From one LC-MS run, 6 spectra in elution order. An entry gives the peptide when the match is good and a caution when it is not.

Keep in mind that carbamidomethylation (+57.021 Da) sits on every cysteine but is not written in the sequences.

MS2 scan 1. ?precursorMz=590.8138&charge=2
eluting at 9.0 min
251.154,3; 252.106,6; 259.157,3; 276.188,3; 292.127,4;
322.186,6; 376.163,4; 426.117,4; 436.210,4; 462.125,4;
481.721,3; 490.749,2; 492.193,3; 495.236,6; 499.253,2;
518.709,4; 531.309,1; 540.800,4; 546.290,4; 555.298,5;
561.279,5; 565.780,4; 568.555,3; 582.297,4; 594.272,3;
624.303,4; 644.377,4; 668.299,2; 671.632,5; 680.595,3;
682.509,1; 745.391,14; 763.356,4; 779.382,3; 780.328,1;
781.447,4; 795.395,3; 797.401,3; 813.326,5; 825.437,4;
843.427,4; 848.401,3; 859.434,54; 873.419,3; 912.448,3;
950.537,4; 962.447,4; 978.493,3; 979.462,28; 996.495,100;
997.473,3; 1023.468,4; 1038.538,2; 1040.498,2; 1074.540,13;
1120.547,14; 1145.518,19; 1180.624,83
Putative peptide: AIHNTNQNLR
Est. probability: 99%
Alternatives: none
Mass error: +1.8 ppm
Source protein: Transcription factor jumonji, jmjC domain protein (Fjoh_0802, A5FLT2)
Measured neutral mass: 1179.613 Da
Ion assignments:
- 252.106: int. HN
- 322.186: b3
- 495.236: b9-NH3++
- 546.290: y9-H2O++
- 555.298: y9++
- 582.297: precursor-NH3++
- 745.391: y6
- 779.382: b7
- 859.434: y7
- 978.493: y8-H2O
- 979.462: y8-NH3
- 996.495: y8

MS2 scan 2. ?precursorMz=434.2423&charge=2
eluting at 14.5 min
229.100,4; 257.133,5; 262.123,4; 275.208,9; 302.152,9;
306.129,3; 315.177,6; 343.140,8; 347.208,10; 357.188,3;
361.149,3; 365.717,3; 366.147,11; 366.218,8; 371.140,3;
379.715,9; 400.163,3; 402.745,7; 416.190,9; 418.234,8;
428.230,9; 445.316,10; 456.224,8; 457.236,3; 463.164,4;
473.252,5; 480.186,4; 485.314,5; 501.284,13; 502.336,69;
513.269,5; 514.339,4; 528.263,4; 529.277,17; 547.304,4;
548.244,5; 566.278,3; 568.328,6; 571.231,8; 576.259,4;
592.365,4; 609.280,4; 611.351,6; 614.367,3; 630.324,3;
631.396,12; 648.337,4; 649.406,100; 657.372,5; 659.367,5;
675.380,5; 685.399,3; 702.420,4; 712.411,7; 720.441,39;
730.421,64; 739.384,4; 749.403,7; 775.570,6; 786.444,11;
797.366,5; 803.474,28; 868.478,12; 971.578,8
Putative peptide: FMSNLKK
Est. probability: 55%
Alternatives: none
Measured neutral mass: 866.470 Da
Ion assignments:
- 275.208: y2
- 366.147: b3
- 463.164: b4-NH3
- 480.186: b4
- 485.314: y4-NH3
- 502.336: y4
- 576.259: b5-NH3

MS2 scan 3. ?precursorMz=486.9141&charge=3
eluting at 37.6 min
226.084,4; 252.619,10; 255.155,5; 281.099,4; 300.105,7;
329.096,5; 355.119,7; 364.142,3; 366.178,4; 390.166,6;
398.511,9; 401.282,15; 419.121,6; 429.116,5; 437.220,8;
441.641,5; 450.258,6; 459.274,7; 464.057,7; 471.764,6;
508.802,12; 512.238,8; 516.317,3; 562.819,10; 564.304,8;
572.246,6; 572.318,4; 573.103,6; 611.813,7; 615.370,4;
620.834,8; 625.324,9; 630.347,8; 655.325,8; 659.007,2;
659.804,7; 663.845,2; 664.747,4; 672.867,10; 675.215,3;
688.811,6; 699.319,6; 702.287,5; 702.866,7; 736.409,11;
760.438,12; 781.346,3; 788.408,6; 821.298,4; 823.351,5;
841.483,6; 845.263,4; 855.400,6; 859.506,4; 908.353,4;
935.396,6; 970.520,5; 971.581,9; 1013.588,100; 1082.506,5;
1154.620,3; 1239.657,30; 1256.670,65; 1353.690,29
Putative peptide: DSNEPRPFDILR
Est. probability: 90%
Alternatives: none
Mass error: -4.0 ppm
Source protein: Iron complex outermembrane recepter protein (SAMN05444388_103414, A0A1M5LCE9)
Measured neutral mass: 1457.720 Da
Ion assignments:
- 390.166: b7-NH3++
- 401.282: y3
- 450.258: y7-NH3++
- 516.317: y4
- 562.819: y9-H2O++
- 663.845: y11-NH3++
- 699.319: b6
- 760.438: y6
- 1013.588: y8
- 1239.657: y10-NH3
- 1256.670: y10

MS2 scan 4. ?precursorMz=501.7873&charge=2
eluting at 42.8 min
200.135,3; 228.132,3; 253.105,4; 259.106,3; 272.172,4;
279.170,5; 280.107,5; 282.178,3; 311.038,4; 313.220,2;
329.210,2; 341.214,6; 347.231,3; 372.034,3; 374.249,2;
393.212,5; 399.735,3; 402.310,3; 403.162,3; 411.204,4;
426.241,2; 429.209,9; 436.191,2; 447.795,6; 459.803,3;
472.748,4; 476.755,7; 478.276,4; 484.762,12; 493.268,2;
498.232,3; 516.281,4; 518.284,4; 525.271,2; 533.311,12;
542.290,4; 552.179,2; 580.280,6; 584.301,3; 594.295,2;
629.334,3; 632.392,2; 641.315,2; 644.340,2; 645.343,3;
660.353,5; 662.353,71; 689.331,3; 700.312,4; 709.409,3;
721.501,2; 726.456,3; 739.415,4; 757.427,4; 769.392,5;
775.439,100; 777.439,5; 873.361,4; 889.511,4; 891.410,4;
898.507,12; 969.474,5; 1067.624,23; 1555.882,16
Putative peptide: NLIEWISK
Est. probability: 99%
Alternatives: none
Mass error: +5.4 ppm
Source protein: Uncharacterized protein (Fjoh_3605, A5FDV1)
Measured neutral mass: 1001.560 Da
Ion assignments:
- 228.132: b2
- 347.231: y3
- 493.268: precursor-NH3++
- 516.281: y4-NH3
- 533.311: y4
- 644.340: y5-H2O
- 662.353: y5
- 757.427: y6-H2O
- 775.439: y6

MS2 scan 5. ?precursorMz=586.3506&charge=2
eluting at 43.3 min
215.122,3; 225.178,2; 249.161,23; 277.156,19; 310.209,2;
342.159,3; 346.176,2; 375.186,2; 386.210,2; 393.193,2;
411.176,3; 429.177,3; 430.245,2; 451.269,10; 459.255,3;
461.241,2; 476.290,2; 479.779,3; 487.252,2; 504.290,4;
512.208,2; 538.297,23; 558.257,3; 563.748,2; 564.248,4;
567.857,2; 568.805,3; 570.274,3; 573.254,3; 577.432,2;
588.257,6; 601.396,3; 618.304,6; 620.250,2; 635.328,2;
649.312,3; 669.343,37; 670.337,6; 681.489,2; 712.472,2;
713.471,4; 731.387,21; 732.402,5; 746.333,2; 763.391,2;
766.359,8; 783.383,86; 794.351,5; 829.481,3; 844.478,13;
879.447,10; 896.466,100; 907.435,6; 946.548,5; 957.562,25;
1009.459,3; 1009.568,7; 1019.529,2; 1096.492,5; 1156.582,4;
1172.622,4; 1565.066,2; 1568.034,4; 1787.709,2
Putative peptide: TILLLDQDLK
Est. probability: 90%
Alternatives: none
Mass error: +0.6 ppm
Source protein: Lycopene beta-cyclase (SAMN05444388_108104, A0A1M5RD12)
Measured neutral mass: 1170.687 Da
Ion assignments:
- 310.209: b3-H2O
- 618.304: y5
- 731.387: y6
- 844.478: y7
- 957.562: y8
Looks chimeric with: YLLNMSYLR, charge 2, m/z 586.81; its peaks: b2 277.156, y3 451.269, y4 538.297, y5 669.343, y6 783.383, y7 896.466

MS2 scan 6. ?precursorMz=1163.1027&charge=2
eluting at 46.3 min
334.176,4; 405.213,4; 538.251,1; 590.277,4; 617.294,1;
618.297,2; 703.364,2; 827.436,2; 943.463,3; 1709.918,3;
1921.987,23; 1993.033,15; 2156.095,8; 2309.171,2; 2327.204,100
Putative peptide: AVYAPDPLDPTQQILIEEGQK
Est. probability: 90%
Alternatives: none
Mass error: +0.4 ppm
Source protein: DUF3078 domain-containing protein (Fjoh_1522, A5FJS1)
Measured neutral mass: 2324.191 Da
Ion assignments:
- 334.176: b3
- 405.213: b4
- 590.277: y5
- 617.294: b6
- 703.364: y6
- 827.436: b8

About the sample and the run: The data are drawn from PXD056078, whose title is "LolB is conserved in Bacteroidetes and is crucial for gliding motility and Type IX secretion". The sample was prepared from Flavobacterium johnsoniae. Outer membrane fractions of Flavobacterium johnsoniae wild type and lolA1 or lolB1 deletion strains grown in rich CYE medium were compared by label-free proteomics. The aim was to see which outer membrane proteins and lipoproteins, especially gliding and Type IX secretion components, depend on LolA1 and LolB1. Digestion of the proteins employed trypsin. The mass spectrometer was timsTOF Pro.